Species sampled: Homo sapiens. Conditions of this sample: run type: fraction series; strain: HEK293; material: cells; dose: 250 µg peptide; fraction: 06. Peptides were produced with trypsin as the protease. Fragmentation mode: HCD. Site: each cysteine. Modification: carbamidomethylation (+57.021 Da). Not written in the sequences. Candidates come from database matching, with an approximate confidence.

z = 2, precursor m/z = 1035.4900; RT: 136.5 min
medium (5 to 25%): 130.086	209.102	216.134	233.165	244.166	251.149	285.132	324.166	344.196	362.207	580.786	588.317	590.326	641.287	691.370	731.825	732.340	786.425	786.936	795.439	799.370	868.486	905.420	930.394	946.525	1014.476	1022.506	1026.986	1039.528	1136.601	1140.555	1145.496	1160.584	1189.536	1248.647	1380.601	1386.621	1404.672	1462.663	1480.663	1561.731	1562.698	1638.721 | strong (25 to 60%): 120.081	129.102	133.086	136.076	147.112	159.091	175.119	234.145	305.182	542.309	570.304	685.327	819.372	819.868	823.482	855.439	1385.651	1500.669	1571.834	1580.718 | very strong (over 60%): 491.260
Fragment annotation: 147.112 [y1 +K] | 234.145 [y2 +S] | 305.182 [y3 +A] | 491.260 [y4 +W] | 590.326 [y5 +V] | 691.370 [y6 +T] | 1039.528 [y9 +NYA] | 1140.555 [y10 +T] | 1385.651 [y12 +NM] | 1500.669 [y13 +N[Deamidated]] | 819.372 [y14^2 +H] | 905.420 [y16^2 +TA] | 362.207 [b3 +LFT] | 570.304 [b5 +AH] | 685.327 [b6 +N[Deamidated]] | 799.370 [b7 +N] | 1145.496 [b10 +MTN] | 1480.663 [b13 +YAT] | 129.102 [y1-H2O] | 130.086 [y1-NH3] | 216.134 [y2-H2O] | 1022.506 [y9-NH3] | 344.196 [b3-H2O] | 1462.663 [b13-H2O] | 731.825 [b13-H2O^2] | 1561.731 [b14-H2O] | 1562.698 [b14-NH3] | 233.165 [a2] | 542.309 [a5] | 1026.986 [precursor-NH3^2] | 209.102 [internal AH] | 120.081 [imm(F)] | 136.076 [imm(Y)] | 159.091 [imm(W)] | 819.868 [y14^2 iso1]
Rank 1: LFTAHN[Deamidated]NMTNYATVWASK [high]
PTMs: deamidation on N6; Formula: C93H136N24O28S; Error: -1.1 ppm; Taxon: Homo sapiens; Measured neutral mass: 2068.965 Da; Residues the ladder does not order: L1-F2, Y11-A12